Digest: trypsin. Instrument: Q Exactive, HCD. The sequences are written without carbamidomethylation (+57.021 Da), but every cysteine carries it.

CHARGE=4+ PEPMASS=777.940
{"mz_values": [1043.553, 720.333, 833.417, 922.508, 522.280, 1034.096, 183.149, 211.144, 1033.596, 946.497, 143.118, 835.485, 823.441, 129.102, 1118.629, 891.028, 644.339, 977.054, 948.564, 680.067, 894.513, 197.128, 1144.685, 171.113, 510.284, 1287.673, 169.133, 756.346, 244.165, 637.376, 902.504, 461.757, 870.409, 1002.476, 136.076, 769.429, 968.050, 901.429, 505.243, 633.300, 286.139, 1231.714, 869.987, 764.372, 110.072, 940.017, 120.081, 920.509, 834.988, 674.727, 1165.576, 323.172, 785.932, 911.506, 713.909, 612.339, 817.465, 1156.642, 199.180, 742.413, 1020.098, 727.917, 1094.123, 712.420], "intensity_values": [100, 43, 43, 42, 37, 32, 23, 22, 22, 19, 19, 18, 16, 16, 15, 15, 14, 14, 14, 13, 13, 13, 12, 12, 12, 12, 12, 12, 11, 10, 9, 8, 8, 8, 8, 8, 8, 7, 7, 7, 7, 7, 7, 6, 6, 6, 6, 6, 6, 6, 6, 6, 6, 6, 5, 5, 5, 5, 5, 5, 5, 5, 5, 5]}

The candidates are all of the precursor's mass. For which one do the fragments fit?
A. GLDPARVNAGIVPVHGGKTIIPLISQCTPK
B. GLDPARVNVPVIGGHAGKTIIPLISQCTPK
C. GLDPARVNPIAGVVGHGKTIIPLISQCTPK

Candidate B: GLDPARVNVPVIGGHAGKTIIPLISQCTPK.

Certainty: 99%
Matched peaks:
y2 244.17
y4 505.24
y5 633.30
y6 720.33
y7 833.42
y8 946.50
y9 1043.55
y9++ 522.28
y10 1156.64
y21++ 1094.12
b2 171.11
b3 286.14
b8 823.44
b9 922.51
b9++ 461.76
b10++ 510.28
b11 1118.63
b12 1231.71
b18++ 869.99
b19++ 920.51
b20++ 977.05
b21++ 1033.60
y1-H2O 129.10
b19-H2O++ 911.51
b20-H2O++ 968.05
a2 143.12
a9 894.51
VP-CO internal 169.13
IP-CO internal 183.15
VP internal 197.13
IP internal 211.14
PARVNV internal 637.38
Imm-H 110.07
b21++ isotope 1034.10